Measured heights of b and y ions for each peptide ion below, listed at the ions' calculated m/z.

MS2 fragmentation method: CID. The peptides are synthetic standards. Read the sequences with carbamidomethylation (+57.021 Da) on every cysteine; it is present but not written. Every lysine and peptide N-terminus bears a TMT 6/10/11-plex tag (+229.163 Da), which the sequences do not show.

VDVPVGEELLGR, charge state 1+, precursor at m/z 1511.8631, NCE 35
444.266 3 = b2
458.309 2 = y4
543.334 4 = b3
587.351 3 = y5
739.455 2 = b5
773.415 2 = y7
796.477 1 = b6
872.484 2 = y8
925.519 2 = b7
969.536 11 = y9
1054.562 4 = b8
1068.605 100 = y10
1167.646 5 = b9
1183.632 4 = y11
1280.730 6 = b10
1337.751 7 = b11

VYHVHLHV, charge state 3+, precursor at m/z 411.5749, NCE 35
118.086 1 = y1
253.148 8 = y4^2
255.145 19 = y2
302.682 18 = y5^2
315.184 47 = b3^2
329.239 4 = b1
364.718 16 = b4^2
368.229 10 = y3
371.211 4 = y6^2
433.248 29 = b5^2
452.743 1 = y7^2
489.790 31 = b6^2
492.302 27 = b2
505.288 35 = y4
558.319 100 = b7^2
604.357 16 = y5
629.361 32 = b3
728.429 9 = b4
865.488 2 = b5
978.572 5 = b6

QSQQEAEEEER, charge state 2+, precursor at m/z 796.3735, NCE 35
304.162 48 = y2
358.229 3 = b1
433.204 33 = y3
445.261 24 = b2
446.188 10 = y7^2
562.247 71 = y4
573.319 41 = b3
574.247 18 = y9^2
691.289 15 = y5
701.378 41 = b4
762.326 89 = y6
830.421 98 = b5
891.369 28 = y7
901.458 68 = b6
1019.428 18 = y8
1030.500 100 = b7
1147.486 11 = y9
1159.543 74 = b8
1288.585 48 = b9
1417.628 60 = b10

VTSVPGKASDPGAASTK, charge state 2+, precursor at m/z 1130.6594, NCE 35
376.276 2 = y1
430.286 2 = b2
477.323 2 = y2
517.318 6 = b3
564.355 3 = y3
616.387 10 = b4
635.393 2 = y4
700.911 5 = b10^2
706.430 2 = y5
822.970 13 = y13^2
860.504 100 = y7
872.504 2 = y14^2
916.020 2 = y15^2
966.544 5 = y16^2
975.531 2 = y8
1062.563 2 = y9
1198.756 3 = b8
1285.788 2 = b9
1400.815 84 = b10
1625.926 1 = b13
1644.932 21 = y13
1696.963 1 = b14
1932.080 1 = y16

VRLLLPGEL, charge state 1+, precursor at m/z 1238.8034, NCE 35
485.340 7 = b2
598.424 6 = b3
711.508 15 = b4
754.471 1 = y7
824.592 31 = b5
910.572 6 = y8
921.645 2 = b6
978.666 11 = b7
1107.709 100 = b8

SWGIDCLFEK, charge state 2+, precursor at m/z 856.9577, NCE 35
317.202 10 = b1
376.276 23 = y1
503.282 11 = b2
505.318 15 = y2
560.303 18 = b3
652.387 24 = y3
673.387 16 = b4
698.860 1 = y9^2
765.471 10 = y4
788.414 100 = b5
925.501 94 = y5
948.445 12 = b6
1040.528 37 = y6
1061.529 16 = b7
1153.612 9 = y7
1208.597 14 = b8
1210.634 31 = y8
1337.640 25 = b9
1396.713 20 = y9

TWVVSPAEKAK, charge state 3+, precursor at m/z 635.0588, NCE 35
188.642 2 = y1^2
331.218 24 = b1
376.276 19 = y1
402.789 57 = y3^2
447.313 21 = y2
467.310 16 = y4^2
502.829 6 = y5^2
517.297 33 = b2
551.355 71 = y6^2
594.871 100 = y7^2
616.366 54 = b3
644.405 32 = y8^2
693.940 62 = y9^2
715.434 46 = b4
728.932 30 = b9^2
764.450 22 = b10^2
786.979 56 = y10^2
802.466 32 = b5
804.571 13 = y3
933.613 5 = y4
970.556 5 = b7
1004.650 5 = y5
1099.599 11 = b8
1101.703 25 = y6
1188.735 16 = y7
1287.804 6 = y8

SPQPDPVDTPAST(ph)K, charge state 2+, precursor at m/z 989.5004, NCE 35
317.202 6 = b1
376.276 24 = y1
514.747 2 = y7^2
542.314 14 = b3
557.290 1 = y2
612.807 2 = y9^2
639.366 1 = b4
644.322 4 = y3
670.321 2 = y10^2
715.359 8 = y4
718.847 4 = y11^2
754.393 100 = b5
782.877 6 = y12^2
812.412 11 = y5
831.403 21 = y13^2
851.446 2 = b6
913.459 33 = y6
950.514 10 = b7
1028.486 4 = y7
1065.541 70 = b8
1127.555 9 = y8
1166.589 13 = b9
1224.607 44 = y9
1334.679 5 = b11
1339.634 3 = y10
1421.711 2 = b12
1436.687 6 = y11
1564.746 2 = y12
1602.725 2 = b13
1661.798 4 = y13

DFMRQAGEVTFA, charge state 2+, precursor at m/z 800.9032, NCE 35
237.123 2 = y2
338.171 1 = y3
345.197 32 = b1
437.239 1 = y4
489.755 4 = y9^2
492.266 7 = b2
518.266 11 = b7^2
555.274 1 = y10^2
582.787 70 = b8^2
623.304 11 = y6
628.808 3 = y11^2
632.321 37 = b9^2
682.845 72 = b10^2
694.341 2 = y7
756.379 100 = b11^2
779.407 21 = b4
822.399 2 = y8
907.466 4 = b5
978.503 13 = y9
1035.524 3 = b7
1109.541 5 = y10
1164.567 19 = b8
1256.609 26 = y11
1263.635 17 = b9
1364.683 7 = b10

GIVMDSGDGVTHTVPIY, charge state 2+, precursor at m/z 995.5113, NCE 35
392.218 12 = y3
400.276 5 = b2
491.286 2 = y4
499.344 8 = b3
630.385 5 = b4
699.848 22 = b12^2
729.393 18 = y6
745.412 48 = b5
746.343 12 = y14^2
750.372 90 = b13^2
799.906 100 = b14^2
830.441 2 = y7
832.444 5 = b6
848.432 12 = b15^2
889.465 2 = b7
904.974 52 = b16^2
1004.492 43 = b8
1061.513 10 = b9
1160.582 32 = b10
1245.611 10 = y12
1261.630 27 = b11
1398.688 5 = b12
1499.736 5 = b13
1598.805 25 = b14

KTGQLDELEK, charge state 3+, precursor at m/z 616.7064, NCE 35
294.218 1 = b1^2
344.742 2 = b2^2
373.252 4 = b3^2
376.276 16 = y1
437.282 22 = b4^2
488.282 1 = y6^2
493.824 11 = b5^2
505.318 16 = y2
551.337 100 = b6^2
552.311 15 = y7^2
580.822 3 = y8^2
587.428 5 = b1
672.400 15 = b8^2
688.476 4 = b2
736.922 18 = b9^2
745.497 5 = b3
747.445 23 = y4
862.472 11 = y5
873.556 2 = b4
975.556 4 = y6
1101.667 2 = b6
1160.636 1 = y8
1261.684 1 = y9

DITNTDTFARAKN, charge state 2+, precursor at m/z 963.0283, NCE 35
345.197 14 = b1
458.281 7 = b2
490.319 2 = y2
518.809 9 = y7^2
559.329 7 = b3
561.356 5 = y3
576.322 2 = y8^2
673.372 9 = b4
682.854 5 = b10^2
683.867 2 = y10^2
717.457 5 = y4
718.373 4 = b11^2
734.391 32 = y11^2
774.419 7 = b5
788.494 7 = y5
790.933 100 = y12^2
889.446 91 = b6
897.002 60 = b12^2
935.562 23 = y6
990.494 4 = b7
1036.610 56 = y7
1137.562 5 = b8
1151.637 6 = y8
1208.600 4 = b9
1252.685 4 = y9
1364.701 5 = b10
1366.728 5 = y10
1467.775 10 = y11
1580.859 7 = y12

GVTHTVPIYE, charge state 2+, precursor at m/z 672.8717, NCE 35
311.124 20 = y2
363.211 4 = b5^2
412.745 10 = b6^2
461.271 6 = b7^2
487.308 2 = b3
517.813 29 = b8^2
521.261 85 = y4
599.345 29 = b9^2
620.329 3 = y5
624.367 5 = b4
725.414 11 = b5
824.483 100 = b6
1034.620 3 = b8

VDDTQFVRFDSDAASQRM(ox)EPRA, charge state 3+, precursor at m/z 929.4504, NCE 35
343.209 57 = y3
444.266 24 = b2
559.292 48 = b3
566.780 57 = y10^2
667.810 43 = y12^2
726.870 67 = b10^2
770.386 5 = b11^2
775.388 5 = y6
788.399 5 = b5
827.899 67 = b12^2
863.418 5 = b13^2
876.908 10 = y15^2
898.936 10 = b14^2
903.447 19 = y7
1064.005 5 = y18^2
1084.532 10 = b17^2
1114.529 38 = y19^2
1132.553 19 = y10
1158.050 5 = b18^2
1172.043 24 = y20^2
1190.637 81 = b8
1222.571 100 = b19^2
1271.098 5 = b20^2
1334.612 10 = y12
1452.732 29 = b10
1654.791 24 = b12